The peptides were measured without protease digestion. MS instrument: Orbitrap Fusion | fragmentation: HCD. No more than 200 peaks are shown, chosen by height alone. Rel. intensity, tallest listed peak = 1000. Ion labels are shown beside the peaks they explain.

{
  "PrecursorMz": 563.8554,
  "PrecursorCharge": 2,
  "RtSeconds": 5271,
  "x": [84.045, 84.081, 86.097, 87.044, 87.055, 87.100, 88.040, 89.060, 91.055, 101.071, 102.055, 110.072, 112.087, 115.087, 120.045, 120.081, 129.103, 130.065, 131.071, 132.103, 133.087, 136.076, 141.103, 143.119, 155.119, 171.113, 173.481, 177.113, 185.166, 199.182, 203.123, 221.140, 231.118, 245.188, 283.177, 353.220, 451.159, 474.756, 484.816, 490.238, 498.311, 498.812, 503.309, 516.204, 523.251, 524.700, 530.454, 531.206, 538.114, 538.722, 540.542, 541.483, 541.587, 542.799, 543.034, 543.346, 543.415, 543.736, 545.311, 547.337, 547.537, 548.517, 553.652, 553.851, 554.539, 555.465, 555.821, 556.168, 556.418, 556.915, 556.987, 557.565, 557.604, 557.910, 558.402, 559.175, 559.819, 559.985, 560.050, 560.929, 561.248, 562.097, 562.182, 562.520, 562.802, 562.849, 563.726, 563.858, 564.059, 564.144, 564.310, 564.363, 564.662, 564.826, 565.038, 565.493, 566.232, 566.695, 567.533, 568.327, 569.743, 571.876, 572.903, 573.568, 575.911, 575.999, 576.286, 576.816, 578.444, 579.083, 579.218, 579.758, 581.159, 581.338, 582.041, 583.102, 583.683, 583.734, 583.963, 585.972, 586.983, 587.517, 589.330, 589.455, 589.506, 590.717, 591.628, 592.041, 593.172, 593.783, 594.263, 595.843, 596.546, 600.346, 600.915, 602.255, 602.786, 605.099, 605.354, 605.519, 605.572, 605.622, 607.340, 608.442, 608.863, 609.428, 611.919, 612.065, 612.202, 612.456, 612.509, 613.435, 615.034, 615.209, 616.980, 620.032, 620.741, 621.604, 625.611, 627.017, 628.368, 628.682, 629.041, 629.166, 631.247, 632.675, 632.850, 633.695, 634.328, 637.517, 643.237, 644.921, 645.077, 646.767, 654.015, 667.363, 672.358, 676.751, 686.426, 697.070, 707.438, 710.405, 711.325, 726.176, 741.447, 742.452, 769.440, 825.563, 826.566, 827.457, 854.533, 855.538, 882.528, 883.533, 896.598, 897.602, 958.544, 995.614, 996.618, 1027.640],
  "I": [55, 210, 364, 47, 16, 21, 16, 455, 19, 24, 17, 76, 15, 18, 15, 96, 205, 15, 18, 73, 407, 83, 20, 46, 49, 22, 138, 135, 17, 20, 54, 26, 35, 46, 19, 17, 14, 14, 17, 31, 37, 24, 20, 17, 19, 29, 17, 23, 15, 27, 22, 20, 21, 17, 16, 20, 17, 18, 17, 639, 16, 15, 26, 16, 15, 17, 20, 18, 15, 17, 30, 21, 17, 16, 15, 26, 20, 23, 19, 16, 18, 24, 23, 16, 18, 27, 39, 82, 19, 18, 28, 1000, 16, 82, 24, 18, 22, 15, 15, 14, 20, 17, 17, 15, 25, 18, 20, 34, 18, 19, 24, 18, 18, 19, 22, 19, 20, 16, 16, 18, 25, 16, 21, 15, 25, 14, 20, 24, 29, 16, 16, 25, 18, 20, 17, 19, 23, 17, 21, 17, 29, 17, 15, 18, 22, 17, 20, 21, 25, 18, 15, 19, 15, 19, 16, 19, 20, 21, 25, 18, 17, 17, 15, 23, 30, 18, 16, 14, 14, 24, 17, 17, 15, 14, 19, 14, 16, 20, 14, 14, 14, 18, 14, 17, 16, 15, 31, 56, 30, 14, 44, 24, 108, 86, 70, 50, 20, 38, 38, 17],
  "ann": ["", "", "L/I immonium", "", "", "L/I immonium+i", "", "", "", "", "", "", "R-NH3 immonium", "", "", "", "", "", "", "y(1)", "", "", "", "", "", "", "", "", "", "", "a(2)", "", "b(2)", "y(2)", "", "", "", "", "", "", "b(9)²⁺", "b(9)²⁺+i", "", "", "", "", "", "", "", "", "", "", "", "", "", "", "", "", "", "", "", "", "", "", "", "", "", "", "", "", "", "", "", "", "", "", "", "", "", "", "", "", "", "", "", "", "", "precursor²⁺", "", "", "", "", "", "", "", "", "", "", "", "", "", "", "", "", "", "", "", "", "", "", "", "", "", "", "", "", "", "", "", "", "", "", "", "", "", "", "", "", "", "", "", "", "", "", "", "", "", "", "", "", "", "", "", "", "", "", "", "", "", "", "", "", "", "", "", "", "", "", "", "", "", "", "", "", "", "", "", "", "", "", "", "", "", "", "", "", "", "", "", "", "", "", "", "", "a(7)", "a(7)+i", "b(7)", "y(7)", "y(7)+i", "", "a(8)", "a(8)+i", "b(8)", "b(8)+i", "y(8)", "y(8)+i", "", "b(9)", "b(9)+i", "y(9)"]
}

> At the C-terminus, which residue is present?
The residue is leucine or isoleucine (L/I).

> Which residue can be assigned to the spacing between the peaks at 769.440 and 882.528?
Gap 113.088: leucine or isoleucine (L/I), residue mass 113.084.

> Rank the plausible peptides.
VMAPRTLLLL
Est. probability: 90%
Alternatives: none